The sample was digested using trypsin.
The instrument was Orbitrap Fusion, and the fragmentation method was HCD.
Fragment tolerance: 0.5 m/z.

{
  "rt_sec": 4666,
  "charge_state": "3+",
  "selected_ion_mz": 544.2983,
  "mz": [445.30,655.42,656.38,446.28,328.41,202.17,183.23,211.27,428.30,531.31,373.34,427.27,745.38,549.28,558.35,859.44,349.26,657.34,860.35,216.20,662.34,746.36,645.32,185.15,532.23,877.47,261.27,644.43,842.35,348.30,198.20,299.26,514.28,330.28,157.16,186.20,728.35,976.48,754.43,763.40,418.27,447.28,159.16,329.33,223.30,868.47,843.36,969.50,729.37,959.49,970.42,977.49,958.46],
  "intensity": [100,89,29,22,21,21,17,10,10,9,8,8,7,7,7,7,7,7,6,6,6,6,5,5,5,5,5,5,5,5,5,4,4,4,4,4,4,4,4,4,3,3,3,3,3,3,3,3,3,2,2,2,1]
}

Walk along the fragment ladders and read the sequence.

A precursor at m/z 544.2983 with charge 3+ means a neutral mass of 1629.873 Da.

y ions in order from the C-terminus, measured from water plus a proton (19.018):
y2 261.27: +242.25 = a gap, perhaps E + L/I, or K/Q + N
y3 348.30: +87.03 = S
y4 445.30: +97.00 = P
y5 558.35: +113.05 = L/I
y6 655.42: +97.07 = P
y7 754.43: +99.01 = V
y8 868.47: +114.04 = N
y9 969.50: +101.03 = T
Step from the final y ion to the whole peptide (MH+): 661.38 = an unassigned stretch

For the b series, read from the N-terminus and start from a proton (1.007):
b2 202.17: +201.16 = a gap, perhaps N + S
b3 349.26: +147.09 = F
b5 549.28: +200.02 = a gap, perhaps A + E, or C + P, or L/I + S, or T + V
b6 662.34: +113.06 = L/I
b7 763.40: +101.06 = T
b8 877.47: +114.07 = N
b9 976.48: +99.01 = V

These singly charged ions give only part of the sequence: <201.16>F<200.02>LTNVPLPS<242.25>. Leu and Ile weigh the same, so both are written L.

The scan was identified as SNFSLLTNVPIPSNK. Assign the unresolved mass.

201.16: SN, 201.075 by calculation
200.02: SL, 200.116 by calculation
242.25: NK, 242.138 by calculation
The peptide's calculated mass is 1629.873 Da.

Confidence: secure, 99%
Matched peaks: 185.15 = b2-NH3, 202.17 = b2, 261.27 = y2, 328.41 = y6^2, 330.28 = y3-H2O, 348.30 = y3, 349.26 = b3, 418.27 = b4-H2O, 427.27 = y4-H2O, 428.30 = y4-NH3, 445.30 = y4, 446.28 = y4 M+1, 531.31 = b5-H2O, 549.28 = b5, 558.35 = y5, 644.43 = b6-H2O, 645.32 = b6-NH3, 655.42 = y6, 656.38 = y6 M+1, 662.34 = b6, 745.38 = b7-H2O, 754.43 = y7, 763.40 = b7, 859.44 = b8-H2O, 868.47 = y8, 877.47 = b8, 959.49 = b9-NH3, 969.50 = y9, 970.42 = y9 M+1, 976.48 = b9, 977.49 = b9 M+1